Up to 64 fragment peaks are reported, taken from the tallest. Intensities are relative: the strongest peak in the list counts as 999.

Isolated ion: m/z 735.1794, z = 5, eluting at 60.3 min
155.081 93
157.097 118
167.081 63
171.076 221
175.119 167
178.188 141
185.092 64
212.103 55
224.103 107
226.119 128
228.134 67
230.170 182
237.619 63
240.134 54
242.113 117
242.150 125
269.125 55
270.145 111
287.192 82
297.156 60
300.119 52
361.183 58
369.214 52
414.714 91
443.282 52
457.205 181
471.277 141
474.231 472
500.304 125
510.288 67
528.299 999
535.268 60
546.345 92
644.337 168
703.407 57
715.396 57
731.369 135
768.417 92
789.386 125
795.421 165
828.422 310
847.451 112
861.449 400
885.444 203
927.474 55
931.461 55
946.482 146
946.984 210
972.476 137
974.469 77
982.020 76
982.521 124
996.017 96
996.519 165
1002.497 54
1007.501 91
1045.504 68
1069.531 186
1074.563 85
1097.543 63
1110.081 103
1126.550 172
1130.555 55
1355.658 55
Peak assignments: b4 = 528.299; y4 = 474.231; b14 2+ = 861.449; y8 = 828.422; int. P(+15.99)G = 171.076; b16 2+ isotope = 946.984; y9 = 885.444; y11 = 1069.531; intact tag = 230.170; y4-NH3 = 457.205; y12 = 1126.550; y6 = 644.337; y1 = 175.119; b7 = 795.421; b17 2+ isotope = 996.519; b16 2+ = 946.482; b3 = 471.277; y10 = 972.476; y7 = 731.369; int. AGP = 226.119; a4 = 500.304; int. GV = 157.097; int. PSG = 242.113; int. P(+15.99)GV = 270.145; int. PSG-H2O = 224.103; b17 2+ = 996.017; int. GP = 155.081; b12 2+ = 768.417; b9 = 1007.501; y8 2+ = 414.714; b1 = 287.192; b4-H2O = 510.288; int. VGA = 228.134; int. PS = 185.092; y4 2+ = 237.619; int. PS-H2O = 167.081; y11 2+ = 535.268; y3 = 361.183; y28 3+ = 927.474; y15 = 1355.658; a3 = 443.282; int. GEP(+15.99) = 300.119; int. P(+15.99)GVV = 369.214
Proposed peptides: {"(+229.16)-GPSGPP(+15.99)GPDGNK(+229.16)GEP(+15.99)GVVGAVGTAGPSGPSGLP(+15.99)GER": "70%"}
Precursor neutral mass: 3670.861 Da

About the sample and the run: Sampled organism(s): Homo sapiens. Digest: trypsin. Note that the data were acquired on Q Exactive with HCD fragmentation.